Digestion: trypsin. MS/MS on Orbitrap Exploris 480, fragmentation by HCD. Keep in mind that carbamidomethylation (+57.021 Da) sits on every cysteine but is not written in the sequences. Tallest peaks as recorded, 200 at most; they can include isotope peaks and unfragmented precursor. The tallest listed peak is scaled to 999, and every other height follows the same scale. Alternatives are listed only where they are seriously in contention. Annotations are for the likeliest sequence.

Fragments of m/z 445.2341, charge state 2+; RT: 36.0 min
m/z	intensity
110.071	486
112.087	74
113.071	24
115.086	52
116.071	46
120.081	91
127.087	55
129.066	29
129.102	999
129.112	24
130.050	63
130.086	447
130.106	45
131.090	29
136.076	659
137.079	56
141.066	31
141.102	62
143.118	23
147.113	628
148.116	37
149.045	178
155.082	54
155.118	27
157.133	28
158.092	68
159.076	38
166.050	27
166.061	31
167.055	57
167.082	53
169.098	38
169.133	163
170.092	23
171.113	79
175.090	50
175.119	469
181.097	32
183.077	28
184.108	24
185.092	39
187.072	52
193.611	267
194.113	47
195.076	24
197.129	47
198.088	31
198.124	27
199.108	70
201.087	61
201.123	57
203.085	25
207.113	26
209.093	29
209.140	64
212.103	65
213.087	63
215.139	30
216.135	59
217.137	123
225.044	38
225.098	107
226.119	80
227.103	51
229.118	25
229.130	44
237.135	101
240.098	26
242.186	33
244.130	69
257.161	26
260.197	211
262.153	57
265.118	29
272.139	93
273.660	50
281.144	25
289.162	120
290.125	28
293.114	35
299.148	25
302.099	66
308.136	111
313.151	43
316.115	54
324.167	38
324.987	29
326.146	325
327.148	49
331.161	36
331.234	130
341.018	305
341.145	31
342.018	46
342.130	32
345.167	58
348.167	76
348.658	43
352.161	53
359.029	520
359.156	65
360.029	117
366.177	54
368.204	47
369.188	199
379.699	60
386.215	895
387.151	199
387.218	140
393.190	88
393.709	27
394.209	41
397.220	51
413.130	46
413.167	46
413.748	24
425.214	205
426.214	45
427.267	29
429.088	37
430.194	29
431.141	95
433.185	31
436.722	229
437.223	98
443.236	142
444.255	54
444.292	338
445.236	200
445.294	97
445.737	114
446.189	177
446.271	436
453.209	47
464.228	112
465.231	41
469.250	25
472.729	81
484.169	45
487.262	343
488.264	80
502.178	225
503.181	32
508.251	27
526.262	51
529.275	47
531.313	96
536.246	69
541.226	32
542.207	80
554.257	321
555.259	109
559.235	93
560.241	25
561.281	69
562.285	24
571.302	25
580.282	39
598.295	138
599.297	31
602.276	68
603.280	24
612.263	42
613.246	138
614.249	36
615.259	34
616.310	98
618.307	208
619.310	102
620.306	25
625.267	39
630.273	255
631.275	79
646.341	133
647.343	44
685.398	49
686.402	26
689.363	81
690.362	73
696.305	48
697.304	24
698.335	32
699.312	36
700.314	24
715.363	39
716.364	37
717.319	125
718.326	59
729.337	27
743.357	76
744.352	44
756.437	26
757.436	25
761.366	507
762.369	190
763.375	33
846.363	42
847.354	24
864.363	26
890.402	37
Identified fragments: {"129.102": "y1-H2O", "130.086": "y1-NH3", "131.090": "y1-NH3 M+1", "147.113": "y1", "148.116": "y1 M+1", "216.135": "a2", "226.119": "b2-H2O", "227.103": "b2-NH3", "242.186": "y2-H2O", "244.130": "b2", "260.197": "y2", "302.099": "int(DDA)", "316.115": "int(DAE)", "331.161": "a3", "331.234": "y3", "341.145": "b3-H2O", "342.130": "b3-NH3", "359.156": "b3", "387.151": "int(DAEA)", "413.167": "b4-NH3", "430.194": "b4", "431.141": "int(DDAE)", "436.722": "parent-NH3++", "437.223": "parent-NH3++ M+1", "445.236": "parent++", "445.737": "parent++ M+1", "531.313": "y5", "541.226": "b5-H2O", "542.207": "b5-NH3", "559.235": "b5", "560.241": "b5 M+1", "602.276": "a6", "603.280": "a6 M+1", "612.263": "b6-H2O", "613.246": "b6-NH3", "614.249": "b6-NH3 M+1", "630.273": "b6", "631.275": "b6 M+1", "646.341": "y6", "647.343": "y6 M+1", "715.363": "a7", "716.364": "a7 M+1", "743.357": "b7", "761.366": "y7", "762.369": "y7 M+1", "763.375": "y7 M+2"}
Leading candidate: KDDAEAIK
Probability: 99%
Close rivals: none found
Mods: none | Theoretical neutral mass: 888.4553 Da | Bonds covered: 7 of 7 | Precursor neutral mass: 888.454 Da | Termini: one end was not made by the enzyme